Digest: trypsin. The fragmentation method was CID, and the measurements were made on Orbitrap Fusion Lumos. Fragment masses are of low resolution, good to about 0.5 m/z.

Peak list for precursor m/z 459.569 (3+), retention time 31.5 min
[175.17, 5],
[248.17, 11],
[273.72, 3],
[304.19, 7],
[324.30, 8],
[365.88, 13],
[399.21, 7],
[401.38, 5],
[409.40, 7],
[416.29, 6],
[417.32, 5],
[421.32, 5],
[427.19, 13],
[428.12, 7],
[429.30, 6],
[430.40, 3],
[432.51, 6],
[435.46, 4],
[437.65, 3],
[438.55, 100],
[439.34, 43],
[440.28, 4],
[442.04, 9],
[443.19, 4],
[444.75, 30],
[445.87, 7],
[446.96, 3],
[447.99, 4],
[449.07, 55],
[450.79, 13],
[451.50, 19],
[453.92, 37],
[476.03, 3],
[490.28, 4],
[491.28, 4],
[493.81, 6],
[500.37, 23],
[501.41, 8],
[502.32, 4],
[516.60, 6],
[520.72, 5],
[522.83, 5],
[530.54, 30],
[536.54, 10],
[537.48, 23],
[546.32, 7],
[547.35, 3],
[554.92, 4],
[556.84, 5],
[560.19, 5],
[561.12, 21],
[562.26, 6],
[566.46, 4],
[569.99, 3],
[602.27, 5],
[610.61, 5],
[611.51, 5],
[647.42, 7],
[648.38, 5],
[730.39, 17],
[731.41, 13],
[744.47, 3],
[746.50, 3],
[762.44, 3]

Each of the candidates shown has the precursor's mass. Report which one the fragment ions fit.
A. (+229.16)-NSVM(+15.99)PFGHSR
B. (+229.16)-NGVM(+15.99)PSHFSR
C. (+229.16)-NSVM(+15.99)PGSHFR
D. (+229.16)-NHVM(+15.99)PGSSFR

The answer is B, (+229.16)-NGVM(+15.99)PSHFSR. Ion types: b and y; matched: 4 for A, 12 for B, 5 for C and 6 for D.

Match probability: 0.99
Fragment matches: 175.17 y1 | 546.32 y4 | 730.39 y6 | 365.88 y6²⁺ | 401.38 b2 | 500.37 b3 | 647.42 b4 | 744.47 b5 | 453.92 p-H2O³⁺ | 501.41 b3+i | 547.35 y4+i